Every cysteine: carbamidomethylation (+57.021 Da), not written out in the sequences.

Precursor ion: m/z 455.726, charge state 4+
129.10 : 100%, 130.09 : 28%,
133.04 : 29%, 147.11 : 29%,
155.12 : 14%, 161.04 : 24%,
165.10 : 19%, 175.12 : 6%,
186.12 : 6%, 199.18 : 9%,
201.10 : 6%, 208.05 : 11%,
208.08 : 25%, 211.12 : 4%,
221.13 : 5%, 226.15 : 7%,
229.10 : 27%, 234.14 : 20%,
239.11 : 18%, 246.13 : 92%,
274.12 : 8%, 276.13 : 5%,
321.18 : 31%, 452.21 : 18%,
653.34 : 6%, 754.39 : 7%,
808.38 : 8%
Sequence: CIFQHTPKDQLMSSK (highly likely, 90%)
Mods: only the fixed ones; Share of listed intensity explained: 71%; Protein match: Cysteine-rich venom protein (A0A646QFR5); Residues: 85-99; Observed mass: 1818.875 Da; Order not shown by the fragments: C1-I2, F3-K8, D9-L11
Assigned peaks:
129.10 : 100% y1-H2O, 130.09 : 28% y1-NH3,
133.04 : 29% a1, 147.11 : 29% y1,
155.12 : 14% ?, 161.04 : 24% ?,
165.10 : 19% ?, 175.12 : 6% ?,
186.12 : 6% ?, 199.18 : 9% ?,
201.10 : 6% ?, 208.05 : 11% ?,
208.08 : 25% ?, 211.12 : 4% int. HT-CO,
221.13 : 5% ?, 226.15 : 7% int. PK,
229.10 : 27% ?, 234.14 : 20% y2,
239.11 : 18% int. HT, 246.13 : 92% a2,
274.12 : 8% b2, 276.13 : 5% int. FQ,
321.18 : 31% y3, 452.21 : 18% y4,
653.34 : 6% ?, 754.39 : 7% ?,
808.38 : 8% y7

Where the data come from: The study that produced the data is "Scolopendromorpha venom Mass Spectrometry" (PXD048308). About 5 ug whole venom digested with an all-in-one trypsin kit, spiked with digested E. coli standard proteins; nanoLC C18 60 min gradient, Q Exactive HF data-dependent top-20 HCD, positive mode. The sample: organism: Hemiscolopendra marginata; material: whole venom; extract: tryptic digest with spiked E. coli protein standards. The enzyme used for digestion was trypsin. The instrument in this experiment was Q Exactive HF.